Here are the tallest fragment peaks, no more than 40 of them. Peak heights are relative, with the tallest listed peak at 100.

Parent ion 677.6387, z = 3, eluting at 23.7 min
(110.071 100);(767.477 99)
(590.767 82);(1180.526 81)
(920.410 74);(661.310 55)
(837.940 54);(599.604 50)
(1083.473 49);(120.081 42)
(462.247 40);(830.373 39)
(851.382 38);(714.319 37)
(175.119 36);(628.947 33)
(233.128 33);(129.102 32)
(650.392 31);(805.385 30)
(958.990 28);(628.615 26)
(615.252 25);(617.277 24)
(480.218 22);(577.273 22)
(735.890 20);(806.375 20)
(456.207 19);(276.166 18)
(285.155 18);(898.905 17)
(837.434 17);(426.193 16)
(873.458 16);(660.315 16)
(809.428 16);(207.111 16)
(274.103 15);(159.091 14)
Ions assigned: 110.07 [imm. H], 120.08 [imm. F], 159.09 [imm. W], 175.12 [y1], 207.11 [a2], 276.17 [y2], 426.19 [b7++], 462.25 [y3], 480.22 [int HNEV], 577.27 [y4], 590.77 [y9++], 599.60 [y14+++], 615.25 [b5], 628.62 [y15+++], 628.95 [y15+++ 13C], 714.32 [b6], 805.39 [y6], 830.37 [y13++], 851.38 [b7], 898.91 [y14++], 920.41 [y7], 1083.47 [y8], 1180.53 [y9]
Best hit: FSHNEVHPYDEVDWTR (99%)
Mods: none | Matched intensity: 64% | Cleavages seen: 13 of 15 | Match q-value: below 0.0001 | Source protein: Vitamin B12-dependent ribonucleotide reductase (Amuc_1970, B2UNR7) | Location: 36-51 | Taxon: Akkermansia muciniphila | Residues the ladder does not order: N4-E5, E11-V12

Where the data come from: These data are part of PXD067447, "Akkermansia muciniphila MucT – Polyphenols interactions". Taxonomy: Akkermansia muciniphila ATCC BAA-835. Experimental condition: strain: MucT (ATCC BAA-835); material: cells; medium: basal medium; treatment: vehicle control; time: 21 h. Enzyme: trypsin. These are HCD spectra acquired on Orbitrap Exploris 480.